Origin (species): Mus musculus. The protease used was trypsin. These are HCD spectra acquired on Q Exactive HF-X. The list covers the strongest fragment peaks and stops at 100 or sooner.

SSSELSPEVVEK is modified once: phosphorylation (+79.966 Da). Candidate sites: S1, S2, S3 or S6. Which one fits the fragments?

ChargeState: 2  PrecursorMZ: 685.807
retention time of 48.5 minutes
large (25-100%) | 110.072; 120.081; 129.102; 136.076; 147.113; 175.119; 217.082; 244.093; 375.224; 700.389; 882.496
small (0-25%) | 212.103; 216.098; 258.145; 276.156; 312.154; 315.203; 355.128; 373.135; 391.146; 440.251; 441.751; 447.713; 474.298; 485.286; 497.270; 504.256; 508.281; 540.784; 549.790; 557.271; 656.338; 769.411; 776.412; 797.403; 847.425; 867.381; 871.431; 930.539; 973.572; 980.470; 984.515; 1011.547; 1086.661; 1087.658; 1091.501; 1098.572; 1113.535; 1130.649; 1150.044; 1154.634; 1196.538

S6 accounts for b(4) at 391.146, y(7) at 867.381 and y(8) at 980.470, which S3 cannot do. ion(s): b(4) at 391.146, y(7) at 867.381 and y(8) at 980.470 | fits: S6 | does not fit: S2. Placement on S6 fits b(4) at 391.146, y(7) at 867.381 and y(8) at 980.470; placement on S1 does not. SSSELS[Phospho]PEVVEK, modified at S6.

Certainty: secure
Marked peaks:
129.10 → y(1)-H2O
147.11 → y(1)
217.08 → int. SE
244.09 → b(3)-H2O
258.15 → y(2)-H2O
276.16 → y(2)
373.14 → b(4)-H2O
375.22 → y(3)
391.15 → b(4)
441.75 → y(8)-H3PO4²⁺
474.30 → y(4)
549.79 → y(10)-H3PO4²⁺
700.39 → y(6)
769.41 → y(7)-H3PO4
867.38 → y(7)
882.50 → y(8)-H3PO4
980.47 → y(8)
1011.55 → y(9)-H3PO4
1091.50 → y(9)-H2O
1098.57 → y(10)-H3PO4
1196.54 → y(10)